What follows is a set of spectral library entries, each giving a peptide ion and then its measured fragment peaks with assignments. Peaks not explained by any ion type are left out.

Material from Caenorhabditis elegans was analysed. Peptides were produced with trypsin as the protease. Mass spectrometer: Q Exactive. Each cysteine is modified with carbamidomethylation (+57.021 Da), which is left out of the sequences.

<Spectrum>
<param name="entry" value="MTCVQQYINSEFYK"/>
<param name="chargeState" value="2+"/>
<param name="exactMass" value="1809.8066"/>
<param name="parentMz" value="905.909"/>
<mz>1319.63 1191.57 1063.51 900.45 457.24 393.12 375.11 310.17 228.13 147.11 133.04 129.10</mz>
<intensity>71 53 100 61 21 25 69 20 15 19 32 20</intensity>
<label>"y10" "y9" "y8" "y7" "y3" "b3" "b3-H2O" "y2" "int(VQ)" "y1" "imm. C(cam)" "y1-H2O"</label>
</Spectrum>
Confidence in the match: confident

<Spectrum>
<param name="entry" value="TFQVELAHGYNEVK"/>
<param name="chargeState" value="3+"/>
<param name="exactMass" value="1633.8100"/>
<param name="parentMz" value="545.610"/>
<mz>1159.56 1141.55 917.44 846.41 709.35 693.85 685.34 629.83 580.29 459.23 423.71 414.71 357.18 339.17 249.12 246.18 229.12 221.13 147.11 136.08 129.10 120.08</mz>
<intensity>7 3 11 20 17 10 27 20 8 3 6 2 3 3 13 13 9 100 14 9 22 34</intensity>
<label>"y10" "y10-H2O" "y8" "y7" "y6" "y12++" "y12-NH3++" "y11++" "y10++" "y8++" "y7++" "y7-H2O++" "int(QVE)" "int(QVE-H2O)" "b2" "y2" "int(VE)" "a2" "y1" "imm. Y" "y1-H2O" "imm. F"</label>
</Spectrum>
Confidence in the match: confident

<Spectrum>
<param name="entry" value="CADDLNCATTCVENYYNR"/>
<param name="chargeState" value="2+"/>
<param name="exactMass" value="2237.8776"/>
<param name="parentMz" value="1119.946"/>
<mz>1664.67 1550.63 1390.59 1319.56 1218.52 1117.47 858.37 729.33 615.29 575.21 462.13 452.23 435.19 347.10 232.07 204.08</mz>
<intensity>58 61 68 100 73 34 66 32 29 18 60 50 15 16 17 23</intensity>
<label>"y13" "y12" "y11" "y10" "y9" "y8" "y6" "y5" "y4" "b5" "b4" "y3" "y3-NH3" "b3" "b2" "a2"</label>
</Spectrum>
Confidence in the match: confident